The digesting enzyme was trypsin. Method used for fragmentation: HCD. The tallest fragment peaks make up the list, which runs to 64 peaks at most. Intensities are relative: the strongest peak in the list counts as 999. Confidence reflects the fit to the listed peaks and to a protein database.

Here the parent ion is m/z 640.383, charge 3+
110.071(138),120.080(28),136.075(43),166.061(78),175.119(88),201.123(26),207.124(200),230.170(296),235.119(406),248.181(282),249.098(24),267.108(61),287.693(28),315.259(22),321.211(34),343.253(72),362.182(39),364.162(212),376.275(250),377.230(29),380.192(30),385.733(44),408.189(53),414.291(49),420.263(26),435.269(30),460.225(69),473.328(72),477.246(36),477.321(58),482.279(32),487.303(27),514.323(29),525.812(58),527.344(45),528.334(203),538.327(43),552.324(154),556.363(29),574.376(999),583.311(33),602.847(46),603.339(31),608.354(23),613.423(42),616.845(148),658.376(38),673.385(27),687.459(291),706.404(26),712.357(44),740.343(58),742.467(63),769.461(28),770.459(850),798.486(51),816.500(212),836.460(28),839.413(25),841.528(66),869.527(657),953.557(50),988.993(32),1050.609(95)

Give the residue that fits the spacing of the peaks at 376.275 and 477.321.
The residue matching the gap of 101.046 is threonine (T), residue mass 101.048.

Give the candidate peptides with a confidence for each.
(tmt)-LANLEVPHELPTK(tmt)
Match confidence: confident
Alternative assignments: -

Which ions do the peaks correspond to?
immonium H = 110.071 | int. PH-28 = 207.124 | intact tag = 230.170 | int. PH = 235.119 | int. HE-18 = 249.098 | int. HE = 267.108 | y3^2 = 287.693 | a1 = 315.259 | b1 = 343.253 | int. HEL-18 = 362.182 | int. PHE = 364.162 | y1 = 376.275 | int. HEL = 380.192 | b2 = 414.291 | int. PHEL = 477.246 | y2 = 477.321 | y7^2 = 525.812 | b3 = 528.334 | b8^2 = 552.324 | y3-18 = 556.363 | y3 = 574.376 | b9^2 = 616.845 | b10^2 = 673.385 | y4 = 687.459 | a5 = 742.467 | b5 = 770.459 | y5-18 = 798.486 | y5 = 816.500 | a6 = 841.528 | b6 = 869.527 | y6 = 953.557 | y7 = 1050.609

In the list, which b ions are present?
b1, b2, b3, b5, b6, b8, b9 and b10.

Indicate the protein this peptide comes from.
Transcriptional repressor p66-beta (GATAD2B, Q8WXI9, Homo sapiens), residues 54 to 66 (shared; other genes: 1).